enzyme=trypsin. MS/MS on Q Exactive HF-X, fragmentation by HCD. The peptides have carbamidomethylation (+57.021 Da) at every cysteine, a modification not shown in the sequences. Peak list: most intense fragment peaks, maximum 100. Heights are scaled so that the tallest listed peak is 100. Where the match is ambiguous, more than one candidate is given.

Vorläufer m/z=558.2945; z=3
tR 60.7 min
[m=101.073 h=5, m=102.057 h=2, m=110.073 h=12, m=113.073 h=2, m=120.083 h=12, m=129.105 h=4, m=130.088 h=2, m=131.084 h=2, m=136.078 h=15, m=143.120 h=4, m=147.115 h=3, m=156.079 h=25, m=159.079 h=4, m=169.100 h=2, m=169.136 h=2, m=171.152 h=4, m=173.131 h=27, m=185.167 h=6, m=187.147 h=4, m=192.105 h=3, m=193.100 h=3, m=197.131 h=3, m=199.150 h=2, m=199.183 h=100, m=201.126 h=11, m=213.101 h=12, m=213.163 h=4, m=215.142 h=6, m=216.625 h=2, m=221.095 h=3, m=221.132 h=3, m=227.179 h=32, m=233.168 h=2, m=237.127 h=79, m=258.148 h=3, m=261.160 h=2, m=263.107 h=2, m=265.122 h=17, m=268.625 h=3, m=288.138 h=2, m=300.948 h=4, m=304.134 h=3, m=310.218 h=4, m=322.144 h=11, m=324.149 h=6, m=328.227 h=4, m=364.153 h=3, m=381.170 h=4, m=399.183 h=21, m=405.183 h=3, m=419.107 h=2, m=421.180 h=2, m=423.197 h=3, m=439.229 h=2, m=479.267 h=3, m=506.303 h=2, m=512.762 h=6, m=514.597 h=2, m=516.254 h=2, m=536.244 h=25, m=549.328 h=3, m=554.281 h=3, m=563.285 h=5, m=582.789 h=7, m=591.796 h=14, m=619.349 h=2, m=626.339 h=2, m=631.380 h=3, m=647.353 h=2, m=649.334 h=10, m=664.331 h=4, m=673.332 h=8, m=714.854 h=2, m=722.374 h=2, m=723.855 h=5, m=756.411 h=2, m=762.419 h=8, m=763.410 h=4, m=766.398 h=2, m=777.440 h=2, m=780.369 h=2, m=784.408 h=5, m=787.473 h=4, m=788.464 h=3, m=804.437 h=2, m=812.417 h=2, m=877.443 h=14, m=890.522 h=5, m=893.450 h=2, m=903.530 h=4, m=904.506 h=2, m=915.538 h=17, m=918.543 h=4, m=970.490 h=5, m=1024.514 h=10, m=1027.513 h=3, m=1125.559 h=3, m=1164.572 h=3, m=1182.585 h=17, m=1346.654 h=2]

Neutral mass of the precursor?
It is 1671.862 Da, since (m/z − 1.00728) × 3 gives that value.

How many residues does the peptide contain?
Residues: 14.

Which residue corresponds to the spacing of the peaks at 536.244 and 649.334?
The gap comes to 113.090. The residue that fits is leucine or isoleucine (L/I), residue mass 113.084.

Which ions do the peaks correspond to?
156.079	y1 +H
213.101	y2 +G
399.183	y3 +W
536.244	y4 +H
268.625	y4^2
649.334	y5 +L
762.419	y6 +L
877.443	y7 +D
439.229	y7^2
1024.514	y8 +F
512.762	y8^2
1125.559	y9 +T
563.285	y9^2
1182.585	y10 +G
591.796	y10^2
673.332	y11^2 +Y
723.855	y12^2 +T
227.179	b2 +II
328.227	b3 +T
381.170	y3-18
554.281	y9-18^2
1164.572	y10-18
582.789	y10-18^2
714.854	y12-18^2
310.218	b3-18
893.450	b8-18
199.183	a2
131.084	GT-28 internal
159.079	GT internal
187.147	IT-28 internal
193.100	YG-28 internal
197.131	IT-18 internal
215.142	IT internal
221.095	YG internal
237.127	TY-28 internal
263.107	FD internal
265.122	TY internal
304.134	TYG-18 internal
322.144	TYG internal
324.149	HW internal
364.153	TFD internal
421.180	GTFD internal
479.267	DLLH internal
110.073	imm H
120.083	imm F
136.078	imm Y

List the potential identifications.
IITYGTFDLLHWGH, probability 0.99